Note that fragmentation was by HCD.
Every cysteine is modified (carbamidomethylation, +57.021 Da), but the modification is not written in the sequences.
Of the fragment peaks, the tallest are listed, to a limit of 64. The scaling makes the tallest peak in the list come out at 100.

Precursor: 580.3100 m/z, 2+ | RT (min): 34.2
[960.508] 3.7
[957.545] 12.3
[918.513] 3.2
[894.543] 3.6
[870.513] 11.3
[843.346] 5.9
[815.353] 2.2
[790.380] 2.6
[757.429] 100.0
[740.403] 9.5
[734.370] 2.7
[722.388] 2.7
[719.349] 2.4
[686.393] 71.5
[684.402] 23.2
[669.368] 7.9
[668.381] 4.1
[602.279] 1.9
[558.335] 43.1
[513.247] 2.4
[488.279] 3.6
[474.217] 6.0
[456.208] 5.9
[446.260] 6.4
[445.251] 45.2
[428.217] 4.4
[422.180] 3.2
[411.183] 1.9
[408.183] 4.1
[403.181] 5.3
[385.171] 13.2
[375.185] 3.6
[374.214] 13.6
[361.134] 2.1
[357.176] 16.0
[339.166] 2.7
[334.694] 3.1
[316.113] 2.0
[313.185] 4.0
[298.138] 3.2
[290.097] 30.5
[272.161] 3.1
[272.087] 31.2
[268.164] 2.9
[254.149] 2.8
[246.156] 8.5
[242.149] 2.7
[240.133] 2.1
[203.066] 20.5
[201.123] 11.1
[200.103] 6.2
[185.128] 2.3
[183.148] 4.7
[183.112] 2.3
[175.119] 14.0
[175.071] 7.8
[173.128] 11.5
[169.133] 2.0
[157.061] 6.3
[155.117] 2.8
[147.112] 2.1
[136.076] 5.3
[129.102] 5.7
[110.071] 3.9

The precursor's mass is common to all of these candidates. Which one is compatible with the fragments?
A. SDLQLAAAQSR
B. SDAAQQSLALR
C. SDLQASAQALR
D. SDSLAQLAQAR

Option: D; peptide: SDSLAQLAQAR. The counts of b and y ions that match are 3 for A, 3 for B, 5 for C and 14 for D.

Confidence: 0.90
Peak annotations:
y_1 175.119
y_2 246.156
y_3 374.214
y_4 445.251
y_5 558.335
y_6 686.393
y_7 757.429
y_8 870.513
y_9 957.545
b_2 203.066
b_3 290.097
b_4 403.181
b_5 474.217
b_6 602.279
y_6-17 669.368
y_7-17 740.403
b_3-18 272.087
b_4-18 385.171
b_5-18 456.208
a_2 175.071
a_4 375.185
int SL-28 173.128
int SL-18 183.112
int LA 185.128
int AQ 200.103
int SL 201.123
int QL 242.149
int SLA-18 254.149
int SLA 272.161
int LAQ 313.185